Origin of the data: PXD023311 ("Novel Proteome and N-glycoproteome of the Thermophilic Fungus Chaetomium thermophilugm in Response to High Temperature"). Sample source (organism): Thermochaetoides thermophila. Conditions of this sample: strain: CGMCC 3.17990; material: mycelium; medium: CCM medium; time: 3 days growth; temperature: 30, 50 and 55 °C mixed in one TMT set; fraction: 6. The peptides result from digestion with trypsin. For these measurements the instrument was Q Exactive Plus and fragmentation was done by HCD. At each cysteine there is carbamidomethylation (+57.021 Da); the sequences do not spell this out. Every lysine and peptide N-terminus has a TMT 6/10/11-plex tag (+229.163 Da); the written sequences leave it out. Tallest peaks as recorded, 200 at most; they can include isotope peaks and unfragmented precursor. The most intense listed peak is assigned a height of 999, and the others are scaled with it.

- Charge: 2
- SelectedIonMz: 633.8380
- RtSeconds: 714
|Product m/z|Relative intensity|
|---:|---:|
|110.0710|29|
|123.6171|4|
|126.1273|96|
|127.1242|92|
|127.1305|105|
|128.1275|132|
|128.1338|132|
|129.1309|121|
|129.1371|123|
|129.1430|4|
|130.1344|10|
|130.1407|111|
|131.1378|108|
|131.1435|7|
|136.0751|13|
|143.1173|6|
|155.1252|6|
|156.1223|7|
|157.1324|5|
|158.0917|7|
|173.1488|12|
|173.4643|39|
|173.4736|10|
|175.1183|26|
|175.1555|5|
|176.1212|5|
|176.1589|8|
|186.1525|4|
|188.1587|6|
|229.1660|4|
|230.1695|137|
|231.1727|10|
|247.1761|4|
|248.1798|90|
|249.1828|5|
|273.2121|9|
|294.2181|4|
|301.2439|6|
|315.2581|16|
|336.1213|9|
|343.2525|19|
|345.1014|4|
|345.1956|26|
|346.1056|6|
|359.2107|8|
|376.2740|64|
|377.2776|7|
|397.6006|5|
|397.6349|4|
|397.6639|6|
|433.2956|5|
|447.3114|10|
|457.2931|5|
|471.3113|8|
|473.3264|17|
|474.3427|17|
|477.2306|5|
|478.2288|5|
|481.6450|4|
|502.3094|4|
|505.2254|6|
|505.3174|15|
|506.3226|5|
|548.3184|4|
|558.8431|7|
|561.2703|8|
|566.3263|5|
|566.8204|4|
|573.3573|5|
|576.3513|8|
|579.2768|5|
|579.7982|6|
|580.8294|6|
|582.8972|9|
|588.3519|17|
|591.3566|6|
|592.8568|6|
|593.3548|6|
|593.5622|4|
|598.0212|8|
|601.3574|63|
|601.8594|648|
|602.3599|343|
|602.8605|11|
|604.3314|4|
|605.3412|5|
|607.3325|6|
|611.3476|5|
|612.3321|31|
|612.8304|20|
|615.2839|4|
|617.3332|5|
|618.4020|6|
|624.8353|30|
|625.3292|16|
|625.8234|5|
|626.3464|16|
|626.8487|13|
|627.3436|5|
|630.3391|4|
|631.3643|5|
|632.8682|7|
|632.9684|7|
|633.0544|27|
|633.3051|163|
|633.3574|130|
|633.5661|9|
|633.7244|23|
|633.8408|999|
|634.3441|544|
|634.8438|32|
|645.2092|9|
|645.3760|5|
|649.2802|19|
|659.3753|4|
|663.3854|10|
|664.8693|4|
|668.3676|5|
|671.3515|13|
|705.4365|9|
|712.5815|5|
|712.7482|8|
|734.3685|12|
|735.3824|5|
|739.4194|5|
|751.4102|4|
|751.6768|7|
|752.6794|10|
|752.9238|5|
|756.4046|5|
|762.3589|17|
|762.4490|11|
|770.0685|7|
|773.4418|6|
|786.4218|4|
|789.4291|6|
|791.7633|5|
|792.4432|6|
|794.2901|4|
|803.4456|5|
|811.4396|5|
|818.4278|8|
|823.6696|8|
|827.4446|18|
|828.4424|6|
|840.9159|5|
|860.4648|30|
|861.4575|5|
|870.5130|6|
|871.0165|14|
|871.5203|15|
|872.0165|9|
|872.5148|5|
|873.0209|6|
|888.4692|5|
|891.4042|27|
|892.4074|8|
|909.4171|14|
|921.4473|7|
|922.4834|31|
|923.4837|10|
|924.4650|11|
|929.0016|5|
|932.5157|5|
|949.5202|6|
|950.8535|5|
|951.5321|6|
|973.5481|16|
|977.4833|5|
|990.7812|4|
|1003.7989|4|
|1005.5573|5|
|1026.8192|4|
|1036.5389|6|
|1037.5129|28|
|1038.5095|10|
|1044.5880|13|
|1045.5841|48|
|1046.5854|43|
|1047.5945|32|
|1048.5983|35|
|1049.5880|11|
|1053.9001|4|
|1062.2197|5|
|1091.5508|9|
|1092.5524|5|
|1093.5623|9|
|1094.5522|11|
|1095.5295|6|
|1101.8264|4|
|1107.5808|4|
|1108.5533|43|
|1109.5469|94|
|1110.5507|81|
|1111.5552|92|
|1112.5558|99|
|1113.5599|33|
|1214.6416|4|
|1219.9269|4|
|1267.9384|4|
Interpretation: DCGSIEK
How sure: fairly confident, 90%
PTMs: only the fixed ones | Mass error: -6.1 ppm | Backbone bonds with an ion: 6 of 6 | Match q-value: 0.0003 | Protein: Carboxy-cis,cis-muconate cyclase-like protein (CTHT_0043430, G0S8U3) | Position in protein: 292-298 | Species: Chaetomium thermophilum | Order not fixed by the main ion series: none
Annotation: 126.1273 (tag reporter) | 127.1242 (tag reporter) | 127.1305 (tag reporter) | 128.1275 (tag reporter) | 128.1338 (tag reporter) | 129.1309 (tag reporter) | 129.1371 (tag reporter) | 129.1430 (tag reporter) | 130.1344 (tag reporter) | 130.1407 (tag reporter) | 131.1378 (tag reporter) | 131.1435 (tag reporter) | 230.1695 (intact tag) | 231.1727 (intact tag iso1) | 345.1956 (b1) | 376.2740 (y1) | 377.2776 (y1 iso1) | 477.2306 (a2) | 505.2254 (b2) | 505.3174 (y2) | 506.3226 (y2 iso1) | 618.4020 (y3) | 624.8353 (p-18(2+)) | 625.3292 (p-17(2+)) | 633.8408 (p(2+)) | 634.3441 (p(2+) iso1) | 634.8438 (p(2+) iso2) | 649.2802 (b4) | 705.4365 (y4) | 734.3685 (a5) | 762.3589 (b5) | 762.4490 (y5) | 891.4042 (b6) | 892.4074 (b6 iso1) | 922.4834 (y6) | 923.4837 (y6 iso1)